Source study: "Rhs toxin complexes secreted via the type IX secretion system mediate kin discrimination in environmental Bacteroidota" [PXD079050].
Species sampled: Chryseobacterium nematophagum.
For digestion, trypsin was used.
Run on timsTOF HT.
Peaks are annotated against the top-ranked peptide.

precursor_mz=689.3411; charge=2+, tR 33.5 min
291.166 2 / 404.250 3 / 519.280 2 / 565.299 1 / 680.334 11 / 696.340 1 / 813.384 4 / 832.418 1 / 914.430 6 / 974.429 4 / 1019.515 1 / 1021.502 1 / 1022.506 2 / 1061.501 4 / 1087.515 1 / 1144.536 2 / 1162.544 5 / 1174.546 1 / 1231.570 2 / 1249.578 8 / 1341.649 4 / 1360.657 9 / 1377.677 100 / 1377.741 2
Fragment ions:
ion	m/z
y_3	291.166
y_4	404.250
y_5	519.280
y_7	813.384
y_8	914.430
y_9	1061.501
y_10	1162.544
y_11	1249.578
b_5	565.299
b_6	696.340
b_8	974.429
b_9	1087.515
b_10	1174.546
b_11	1231.570
y_10-H2O	1144.536
precursor-H2O++	680.334
precursor	1377.677
Leading candidate: KSTFTMYDLSGK
Assignment confidence: very high
Runners-up: -
PTMs: none | Precursor error: +2.2 ppm | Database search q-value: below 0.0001 | Observed mass: 1376.668 Da | Residues the ladder does not order: none